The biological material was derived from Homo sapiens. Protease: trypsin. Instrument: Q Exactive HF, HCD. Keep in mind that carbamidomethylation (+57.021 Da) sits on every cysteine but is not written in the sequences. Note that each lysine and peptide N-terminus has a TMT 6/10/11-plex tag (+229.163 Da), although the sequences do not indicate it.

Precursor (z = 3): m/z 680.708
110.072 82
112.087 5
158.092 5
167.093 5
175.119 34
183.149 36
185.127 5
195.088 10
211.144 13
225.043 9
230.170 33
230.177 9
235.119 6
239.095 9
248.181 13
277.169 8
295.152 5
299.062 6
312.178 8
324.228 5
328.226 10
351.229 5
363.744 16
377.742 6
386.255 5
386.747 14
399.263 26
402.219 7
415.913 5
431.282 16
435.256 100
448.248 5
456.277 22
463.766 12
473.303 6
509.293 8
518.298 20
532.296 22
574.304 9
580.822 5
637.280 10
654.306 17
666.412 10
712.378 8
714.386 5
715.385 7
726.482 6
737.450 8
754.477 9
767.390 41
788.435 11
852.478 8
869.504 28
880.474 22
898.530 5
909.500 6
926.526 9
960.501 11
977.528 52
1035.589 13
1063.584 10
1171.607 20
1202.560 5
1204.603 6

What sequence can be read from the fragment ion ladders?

The precursor has m/z 680.708 and charge 3+, which gives a neutral mass of 2039.102 Da.

The y series goes from the C-terminus, and its starting value is water plus a proton (19.018):
y1 175.119: +156.101 = R
y2 312.178: +137.059 = H
y? 654.306: +342.128 = an open gap
y? 767.390: +113.084 = L/I
y? 880.474: +113.084 = L/I
y? 977.528: +97.054 = P
y? 1171.607: +194.079 = maybe G + H; order not shown
From the end of the y ladder to the whole peptide (MH+): 868.50 = an open gap

b-ion series, N-terminus onward, starting at 1.007 (a proton):
b2 473.303: +472.296 = maybe R + S, after taking off the terminal +229.16; order not shown
b? 754.477: +281.174 = an open gap
b? 869.504: +115.027 = perhaps D
b? 926.526: +57.022 = G
b? 1063.584: +137.058 = H

That gives [472.296][281.174][115.027]GHPLL[342.128]HR; these steps do not settle the rest. I and L are not distinguished.

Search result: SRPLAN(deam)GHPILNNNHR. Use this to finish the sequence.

The gap of 472.296 is (tmt)-SR, calculated 472.296.
The gap of 281.174 is PLA, calculated 281.174.
The gap of 115.027 is N(deam), calculated 115.027.
The gap of 342.128 is NNN, calculated 342.129.
Calculated mass 2039.098 Da; observed 2039.102 Da.

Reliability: high, 99%
Interpreted peaks: {"y1+": 175.119, "y2+": 312.178, "y5+": 654.306, "y6+": 767.390, "y7+": 880.474, "y8+": 977.528, "y10+": 1171.607, "b2+": 473.303, "b5+": 754.477, "b5++": 377.742, "b6+": 869.504, "b6++": 435.256, "b7+": 926.526, "b7++": 463.766, "b8+": 1063.584, "b8++": 532.296, "b9++": 580.822, "y1-NH3+": 158.092, "y2-NH3+": 295.152, "y5-NH3+": 637.280, "y8-NH3+": 960.501, "b2-NH3+": 456.277, "b3-NH3++": 277.169, "b4-NH3+": 666.412, "b5-NH3+": 737.450, "b6-NH3+": 852.478, "b7-NH3+": 909.500, "a5+": 726.482, "a7+": 898.530, "a8+": 1035.589, "internal GH-CO": 167.093, "internal PL-CO": 183.149, "internal LA": 185.127, "internal GH": 195.088, "internal PL": 211.144, "internal HP": 235.119, "internal PIL": 324.228, "immonium H": 110.072, "immonium R-NH3": 112.087, "whole tag": 230.170}